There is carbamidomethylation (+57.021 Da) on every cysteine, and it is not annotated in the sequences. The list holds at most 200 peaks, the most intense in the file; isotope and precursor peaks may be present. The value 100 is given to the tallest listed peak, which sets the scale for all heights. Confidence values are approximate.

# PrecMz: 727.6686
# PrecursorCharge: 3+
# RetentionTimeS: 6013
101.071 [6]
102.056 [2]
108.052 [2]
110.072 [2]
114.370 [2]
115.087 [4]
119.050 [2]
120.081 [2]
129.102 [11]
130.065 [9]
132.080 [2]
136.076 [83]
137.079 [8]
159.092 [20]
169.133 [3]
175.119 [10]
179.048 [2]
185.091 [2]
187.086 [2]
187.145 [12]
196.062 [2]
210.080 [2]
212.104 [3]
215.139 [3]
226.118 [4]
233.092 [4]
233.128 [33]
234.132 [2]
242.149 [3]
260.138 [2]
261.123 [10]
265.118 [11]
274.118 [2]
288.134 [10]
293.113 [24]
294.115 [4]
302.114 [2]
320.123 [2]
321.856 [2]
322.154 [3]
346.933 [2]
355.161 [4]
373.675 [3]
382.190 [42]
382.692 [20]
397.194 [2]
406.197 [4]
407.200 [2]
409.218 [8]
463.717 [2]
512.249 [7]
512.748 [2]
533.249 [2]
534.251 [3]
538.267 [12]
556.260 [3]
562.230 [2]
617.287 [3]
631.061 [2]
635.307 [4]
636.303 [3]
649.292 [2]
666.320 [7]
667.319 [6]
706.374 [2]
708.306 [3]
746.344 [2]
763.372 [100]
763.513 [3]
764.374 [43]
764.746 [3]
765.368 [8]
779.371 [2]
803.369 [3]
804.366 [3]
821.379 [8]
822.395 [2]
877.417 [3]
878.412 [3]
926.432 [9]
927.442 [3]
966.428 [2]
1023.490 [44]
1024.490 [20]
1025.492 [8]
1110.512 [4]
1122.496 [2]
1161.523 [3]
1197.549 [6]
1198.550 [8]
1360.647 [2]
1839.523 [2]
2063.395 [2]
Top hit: YEIQTWYSSPYPQEYAR
Match probability: 0.99
Modified residues: none | Chemical formula: C102H137N23O31 | Intensity explained: 77% | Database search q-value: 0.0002 | Taxon: Mus musculus | Residues whose order the peaks leave open: Y1-E2, Y15-A16
Fragment assignments: y(6) 763.372; Imm-Y 136.076; y(8) 1023.490; y(6) M+1 764.374; y(6)++ 382.190; b(2) 293.113; Imm-W 159.092; y(6)++ M+1 382.692; y(8) M+1 1024.490; y(4) 538.267; a(2) 265.118; y(4)-NH3++ 261.123; internal-TW 288.134; y(1) 175.119; y(7) 926.432; y(10) M+1 1198.550; Imm-Y M+1 137.079; y(3) 409.218; y(8) M+2 1025.492; b(6) 821.379; y(8)++ 512.249; y(5) 666.320; Imm-Q 101.071; y(10) 1197.549; b(3) 406.197; y(9) 1110.512; internal-PQ 226.118; b(2) M+1 294.115; b(5) 635.307; internal-PQE 355.161; b(5)-H2O 617.287; b(6)-H2O 803.369; b(6)-H2O M+1 804.366; y(7) M+1 927.442; y(6)-NH3++ 373.675; internal-IQ 242.149; b(4) 534.251; y(6)-NH3 746.344; y(8)++ M+1 512.748; y(5)-NH3 649.292; internal-SP 185.091; Imm-E 102.056; internal-TW-CO 260.138; y(7)++ 463.717; b(7)-H2O 966.428; b(3) M+1 407.200

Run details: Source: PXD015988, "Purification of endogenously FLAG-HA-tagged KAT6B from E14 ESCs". organism=Mus musculus. Conditions of this sample: strain: E14 embryonic stem cells; material: nuclear extract; genotype: endogenous N-terminal FLAG-HA-tagged Kat6b; treatment: FLAG affinity purification, bait KAT6B; extract: anti-FLAG pull-down eluate, in-gel trypsin digest. Proteins were cut into peptides with trypsin. Tandem mass spectra were obtained on Orbitrap Fusion Lumos by means of HCD fragmentation.